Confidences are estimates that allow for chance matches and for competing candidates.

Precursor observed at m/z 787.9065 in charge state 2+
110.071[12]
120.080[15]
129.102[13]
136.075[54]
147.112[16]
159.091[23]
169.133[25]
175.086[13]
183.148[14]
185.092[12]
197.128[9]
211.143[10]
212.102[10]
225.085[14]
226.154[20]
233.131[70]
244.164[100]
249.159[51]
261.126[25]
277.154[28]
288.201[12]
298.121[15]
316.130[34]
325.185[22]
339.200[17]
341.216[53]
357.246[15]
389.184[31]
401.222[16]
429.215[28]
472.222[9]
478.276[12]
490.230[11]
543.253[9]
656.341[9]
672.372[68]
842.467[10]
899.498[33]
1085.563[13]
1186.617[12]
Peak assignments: 129.102 -> y1-H2O, 147.112 -> y1, 159.091 -> immonium W, 183.148 -> int IP-CO, 185.092 -> int PS, 197.128 -> b2-CH4SO, 211.143 -> int IP, 226.154 -> y2-H2O, 233.131 -> a2, 244.164 -> y2, 261.126 -> b2, 298.121 -> int PSM-H2O, 316.130 -> int PSM, 325.185 -> b3-CH4SO, 357.246 -> y3, 389.184 -> b3, 429.215 -> int IPSM, 472.222 -> b4-H2O, 490.230 -> b4, 672.372 -> y6, 842.467 -> y8, 899.498 -> y9, 1085.563 -> y10, 1186.617 -> y11
Candidates, best first:
  M[+15.9949]LQTWGGIPSMLPK | 99%
PTMs: oxidation on M1; Formula: C71H115N17O19S2; Precursor error: -0.8 ppm; Matched intensity: 64%; Bond coverage: 9 of 13; Taxon: Saccharomyces cerevisiae; Order not shown by the fragments: M1-L2, G7-I8, P9-M11

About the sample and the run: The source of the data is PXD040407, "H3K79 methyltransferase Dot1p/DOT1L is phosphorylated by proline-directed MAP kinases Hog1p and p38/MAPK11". Organism of origin: Saccharomyces cerevisiae. Conditions of this sample: material: purified Dot1p protein (gel band). Proteins were cut into peptides with trypsin. The mass spectrometer used for acquisition was Q Exactive HF.